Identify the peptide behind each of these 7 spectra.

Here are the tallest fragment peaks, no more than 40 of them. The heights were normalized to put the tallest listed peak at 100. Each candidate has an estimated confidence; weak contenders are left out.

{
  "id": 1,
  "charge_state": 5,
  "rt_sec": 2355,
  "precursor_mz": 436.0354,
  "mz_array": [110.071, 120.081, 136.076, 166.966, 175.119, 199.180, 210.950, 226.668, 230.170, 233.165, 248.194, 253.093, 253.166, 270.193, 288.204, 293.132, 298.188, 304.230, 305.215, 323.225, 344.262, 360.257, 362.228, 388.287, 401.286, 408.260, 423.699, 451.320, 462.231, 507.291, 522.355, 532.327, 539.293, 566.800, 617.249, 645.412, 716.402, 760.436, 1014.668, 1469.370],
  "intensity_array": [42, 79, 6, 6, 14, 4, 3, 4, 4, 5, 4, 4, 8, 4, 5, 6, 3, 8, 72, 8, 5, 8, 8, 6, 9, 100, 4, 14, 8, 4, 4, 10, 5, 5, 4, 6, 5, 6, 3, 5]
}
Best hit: [TMTpro]-FLRPGDDSSHDLMLLR
Match confidence: 90%
Explained intensity: 49%
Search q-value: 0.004
Protein match: Prostate-specific antigen (KLK3, P07288)
Assignments: imm(F) 120.081, cleaved tag 305.215, imm(H) 110.071, y1 175.119, y4 532.327, y3 401.286, y5 645.412, y6 760.436, y2 288.204, y2-H2O 270.193

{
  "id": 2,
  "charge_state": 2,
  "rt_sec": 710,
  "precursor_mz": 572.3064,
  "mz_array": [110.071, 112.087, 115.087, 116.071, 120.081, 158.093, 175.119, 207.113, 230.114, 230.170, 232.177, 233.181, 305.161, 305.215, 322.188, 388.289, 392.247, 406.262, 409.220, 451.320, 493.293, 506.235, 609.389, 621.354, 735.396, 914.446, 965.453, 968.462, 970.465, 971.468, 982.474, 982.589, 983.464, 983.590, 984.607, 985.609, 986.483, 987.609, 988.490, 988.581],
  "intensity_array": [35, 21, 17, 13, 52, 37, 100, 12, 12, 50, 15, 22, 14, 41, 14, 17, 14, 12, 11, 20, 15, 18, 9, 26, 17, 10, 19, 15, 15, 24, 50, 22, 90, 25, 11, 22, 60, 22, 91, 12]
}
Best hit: [TMTpro]-STQNSFR
Match confidence: 99%
Explained intensity: 35%
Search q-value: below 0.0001
Protein match: ATP-dependent DNA helicase Q1 (RECQL, P46063)
Assignments: y1 175.119, imm(F) 120.081, cleaved tag 305.215, y1-NH3 158.093, b3 621.354, imm(R-NH3) 112.087, y4-NH3 506.235, b4 735.396, b2 493.293, y2-NH3 305.161, y2 322.188, b1 392.247, y3 409.220

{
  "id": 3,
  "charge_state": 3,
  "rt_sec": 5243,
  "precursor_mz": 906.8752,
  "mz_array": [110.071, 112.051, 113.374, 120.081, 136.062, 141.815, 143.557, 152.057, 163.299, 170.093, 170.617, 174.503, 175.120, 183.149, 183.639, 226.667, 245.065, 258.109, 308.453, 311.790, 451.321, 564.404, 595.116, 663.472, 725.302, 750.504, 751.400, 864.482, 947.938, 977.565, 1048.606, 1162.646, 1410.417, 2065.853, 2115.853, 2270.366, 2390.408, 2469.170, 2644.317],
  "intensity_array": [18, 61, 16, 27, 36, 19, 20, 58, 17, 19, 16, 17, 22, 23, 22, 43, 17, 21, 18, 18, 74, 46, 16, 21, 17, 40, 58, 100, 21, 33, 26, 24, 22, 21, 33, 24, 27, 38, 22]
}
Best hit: [TMTpro]-MISDLIAGGIQPLQNLSVLK[TMTpro]
Match confidence: 90%
Explained intensity: 36%
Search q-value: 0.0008
Protein match: Maleylacetoacetate isomerase (GSTZ1, O43708)
Assignments: b5 864.482, y1 451.321, b4 751.400, y2 564.404, y4 750.504, b6 977.565, b7 1048.606, b9 1162.646, y3 663.472

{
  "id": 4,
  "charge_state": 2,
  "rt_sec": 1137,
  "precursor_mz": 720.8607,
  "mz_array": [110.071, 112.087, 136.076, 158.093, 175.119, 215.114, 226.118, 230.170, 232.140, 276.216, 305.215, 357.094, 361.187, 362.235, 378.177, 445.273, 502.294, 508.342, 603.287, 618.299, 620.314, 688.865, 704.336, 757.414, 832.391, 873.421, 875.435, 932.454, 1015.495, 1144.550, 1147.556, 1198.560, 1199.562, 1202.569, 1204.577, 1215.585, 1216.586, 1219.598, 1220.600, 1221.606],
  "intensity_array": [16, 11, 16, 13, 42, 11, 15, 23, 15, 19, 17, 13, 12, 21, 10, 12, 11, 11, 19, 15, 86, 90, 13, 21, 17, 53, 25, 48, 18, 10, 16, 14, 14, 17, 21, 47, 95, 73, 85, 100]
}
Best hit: [TMTpro]-GM[Oxidation]GPGTPAGYGR
Match confidence: 99%
Explained intensity: 44%
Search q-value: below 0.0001
Protein match: Splicing factor, proline- and glutamine-rich (SFPQ, P23246)
Assignments: parent-CH4SO++ 688.865, y6 620.314, y10 932.454, y1 175.119, y9 875.435, b1 362.235, b6-CH4SO 757.414, y6-NH3 603.287, y11-CH4SO 1015.495, cleaved tag 305.215, imm(Y) 136.076, y2 232.140, internal PAG 226.118, y7-NH3 704.336, y1-NH3 158.093, b2-CH4SO 445.273, y7++ 361.187, imm(R-NH3) 112.087, y2-NH3 215.114, b3-CH4SO 502.294, y3-NH3 378.177

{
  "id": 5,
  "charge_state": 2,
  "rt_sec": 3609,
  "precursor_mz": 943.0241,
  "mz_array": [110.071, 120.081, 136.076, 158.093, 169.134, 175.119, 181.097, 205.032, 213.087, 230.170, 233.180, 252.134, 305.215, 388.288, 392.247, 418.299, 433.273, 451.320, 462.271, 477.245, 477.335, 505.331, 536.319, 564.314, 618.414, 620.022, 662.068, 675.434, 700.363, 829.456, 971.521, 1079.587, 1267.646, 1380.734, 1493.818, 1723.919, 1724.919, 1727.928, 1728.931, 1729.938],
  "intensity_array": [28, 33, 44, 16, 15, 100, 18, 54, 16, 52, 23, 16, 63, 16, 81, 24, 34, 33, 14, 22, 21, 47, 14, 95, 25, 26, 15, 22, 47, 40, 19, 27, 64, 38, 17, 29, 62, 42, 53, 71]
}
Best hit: [TMTpro]-SIIGMGTGAGAYILTR
Match confidence: 90%
Explained intensity: 38%
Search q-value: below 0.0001
Protein match: Protein NDRG1 (NDRG1, Q92597)
Assignments: y1 175.119, b1 392.247, y13 1267.646, cleaved tag 305.215, b2 505.331, imm(Y) 136.076, y14 1380.734, y11 1079.587, b3 618.414, b4 675.434, a2 477.335, y15 1493.818, y1-NH3 158.093

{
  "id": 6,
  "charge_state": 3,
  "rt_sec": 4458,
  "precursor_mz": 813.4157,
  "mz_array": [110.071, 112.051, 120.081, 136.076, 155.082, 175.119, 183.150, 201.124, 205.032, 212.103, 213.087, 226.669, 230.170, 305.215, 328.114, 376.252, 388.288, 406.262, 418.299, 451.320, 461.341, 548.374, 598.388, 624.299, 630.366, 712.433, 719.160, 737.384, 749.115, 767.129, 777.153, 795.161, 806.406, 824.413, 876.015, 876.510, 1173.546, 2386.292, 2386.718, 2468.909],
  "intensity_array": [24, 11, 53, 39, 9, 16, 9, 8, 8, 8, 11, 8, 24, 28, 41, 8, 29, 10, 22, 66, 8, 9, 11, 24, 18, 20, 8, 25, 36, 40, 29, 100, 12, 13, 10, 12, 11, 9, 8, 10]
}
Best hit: [TMTpro]-TCDISFSDPDDLLNFK[TMTpro]
Match confidence: 99%
Explained intensity: 37%
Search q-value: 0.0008
Protein match: NEDD8-conjugating enzyme Ubc12 (UBE2M, P61081)
Assignments: y1 451.320, imm(F) 120.081, internal DPD 328.114, cleaved tag 305.215, b4 737.384, b3 624.299, y3 712.433, b5 824.413, b5-H2O 806.406, b8 1173.546, y2 598.388, b1 406.262

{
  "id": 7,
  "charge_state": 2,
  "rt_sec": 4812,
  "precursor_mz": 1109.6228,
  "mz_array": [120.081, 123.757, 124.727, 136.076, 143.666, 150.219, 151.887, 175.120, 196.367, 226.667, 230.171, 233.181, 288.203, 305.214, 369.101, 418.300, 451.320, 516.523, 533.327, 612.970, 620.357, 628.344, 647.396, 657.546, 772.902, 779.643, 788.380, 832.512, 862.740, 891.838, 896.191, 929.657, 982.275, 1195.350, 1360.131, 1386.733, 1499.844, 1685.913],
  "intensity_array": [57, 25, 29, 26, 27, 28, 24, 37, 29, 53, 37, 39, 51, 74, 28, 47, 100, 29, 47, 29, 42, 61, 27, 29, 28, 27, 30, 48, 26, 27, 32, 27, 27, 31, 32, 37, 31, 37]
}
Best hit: [TMTpro]-LDSVLLLSSMNLPGGELR
Match confidence: 90%
Explained intensity: 36%
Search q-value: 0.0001
Protein match: Exosome complex component RRP4 (EXOSC2, Q13868)
Assignments: cleaved tag 305.214, y6 628.344, y2 288.203, b5 832.512, b2 533.327, b1 418.300, b3 620.357, y16 1685.913, y13 1386.733, y1 175.120, y14 1499.844

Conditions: Sample organism: Homo sapiens. Conditions of this sample: strain: LNCaP; material: nuclear lysate. The proteins were cleaved with trypsin. Fragmentation was carried out by HCD, with Orbitrap Exploris 480 as the instrument.